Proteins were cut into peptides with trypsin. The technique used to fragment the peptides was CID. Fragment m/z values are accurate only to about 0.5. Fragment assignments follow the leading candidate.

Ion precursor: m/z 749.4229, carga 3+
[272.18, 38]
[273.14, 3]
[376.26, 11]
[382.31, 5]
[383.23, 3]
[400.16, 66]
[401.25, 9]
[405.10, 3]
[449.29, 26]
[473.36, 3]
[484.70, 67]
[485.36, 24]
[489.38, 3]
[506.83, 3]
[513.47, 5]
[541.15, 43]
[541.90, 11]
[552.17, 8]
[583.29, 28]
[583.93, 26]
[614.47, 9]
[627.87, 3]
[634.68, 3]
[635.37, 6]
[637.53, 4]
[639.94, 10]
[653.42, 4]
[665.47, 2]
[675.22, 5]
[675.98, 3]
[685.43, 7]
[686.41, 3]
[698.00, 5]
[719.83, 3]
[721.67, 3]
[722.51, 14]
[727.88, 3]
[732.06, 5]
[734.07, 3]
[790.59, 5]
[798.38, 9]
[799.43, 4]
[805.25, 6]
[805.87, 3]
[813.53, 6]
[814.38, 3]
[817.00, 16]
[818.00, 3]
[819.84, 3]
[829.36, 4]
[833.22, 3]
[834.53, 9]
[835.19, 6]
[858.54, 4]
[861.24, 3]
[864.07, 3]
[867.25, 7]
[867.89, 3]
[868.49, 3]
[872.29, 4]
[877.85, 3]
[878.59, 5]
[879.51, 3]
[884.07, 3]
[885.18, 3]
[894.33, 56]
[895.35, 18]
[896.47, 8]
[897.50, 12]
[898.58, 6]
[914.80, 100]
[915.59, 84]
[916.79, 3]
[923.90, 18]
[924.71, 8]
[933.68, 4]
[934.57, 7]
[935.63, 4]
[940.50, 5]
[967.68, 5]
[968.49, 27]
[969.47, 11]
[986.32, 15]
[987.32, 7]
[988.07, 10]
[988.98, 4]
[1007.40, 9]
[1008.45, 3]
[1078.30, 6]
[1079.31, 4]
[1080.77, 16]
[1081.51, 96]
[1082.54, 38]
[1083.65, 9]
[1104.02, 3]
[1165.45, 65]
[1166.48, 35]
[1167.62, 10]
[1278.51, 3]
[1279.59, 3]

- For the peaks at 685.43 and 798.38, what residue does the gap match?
  With a residue mass of 113.08, leucine or isoleucine (L/I) matches the gap of 112.95.

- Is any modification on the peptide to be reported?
  Yes, it bears a TMT 6/10/11-plex tag on the N-terminus and carbamidomethylation on C11.

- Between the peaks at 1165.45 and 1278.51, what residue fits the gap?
  Observed difference: 113.06. Matching residue: leucine or isoleucine (L/I). Residue mass: 113.08.

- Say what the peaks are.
  - y2 +PR, 272.18
- y3 +Q, 400.16
- y5 +TL, 614.47
- y9, 1165.45
- y9++, 583.29
- y10 +L, 1278.51
- y10++, 639.94
- b3 +[TMT6plex]-AAL, 485.36
- b5 +AE, 685.43
- b6 +L, 798.38
- b7 +V, 897.50
- b7++, 449.29
- b8 +A, 968.49
- b8++, 484.70
- b9 +L, 1081.51
- b9++, 541.15
- b13++, 817.00
- b15++ +TL, 923.90
- b16++ +Q, 988.07
- y3 M+1, 401.25
- b5 M+1, 686.41
- b6 M+1, 799.43
- b7 M+1, 898.58
- b8 M+1, 969.47
- b9 M+1, 1082.54
- y9 M+1, 1166.48
- y10 M+1, 1279.59

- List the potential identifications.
  [TMT6plex]-AALAELVALPC[Carbamidomethyl]FFTLQPR
Conf.: 0.99

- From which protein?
  Neurocan core protein (Ncan, P55066), residues 48 to 65.

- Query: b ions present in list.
  b3, b5, b6, b7, b8, b9, b13, b15 and b16.

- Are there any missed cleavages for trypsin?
  None present.